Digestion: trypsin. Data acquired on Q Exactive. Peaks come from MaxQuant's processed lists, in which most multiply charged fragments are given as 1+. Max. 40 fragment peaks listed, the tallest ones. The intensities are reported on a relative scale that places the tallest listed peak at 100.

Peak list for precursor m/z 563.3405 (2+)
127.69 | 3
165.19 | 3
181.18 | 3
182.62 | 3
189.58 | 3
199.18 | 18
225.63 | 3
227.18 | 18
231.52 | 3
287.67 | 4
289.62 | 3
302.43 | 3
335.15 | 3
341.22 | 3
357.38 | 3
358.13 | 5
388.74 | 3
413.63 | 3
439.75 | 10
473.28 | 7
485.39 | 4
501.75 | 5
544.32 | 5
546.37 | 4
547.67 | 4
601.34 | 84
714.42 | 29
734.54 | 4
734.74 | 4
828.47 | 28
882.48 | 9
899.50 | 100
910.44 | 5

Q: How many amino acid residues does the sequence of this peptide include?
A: It has 11 residues.

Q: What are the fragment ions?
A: 473.28 [y4] | 544.32 [y5 +A] | 601.34 [y6 +G] | 714.42 [y7 +L] | 828.47 [y8 +N] | 899.50 [y9 +A] | 227.18 [b2 +LL] | 882.48 [y9-NH3] | 199.18 [a2]

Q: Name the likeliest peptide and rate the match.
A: LLANLGAAVQR
Certainty: 99%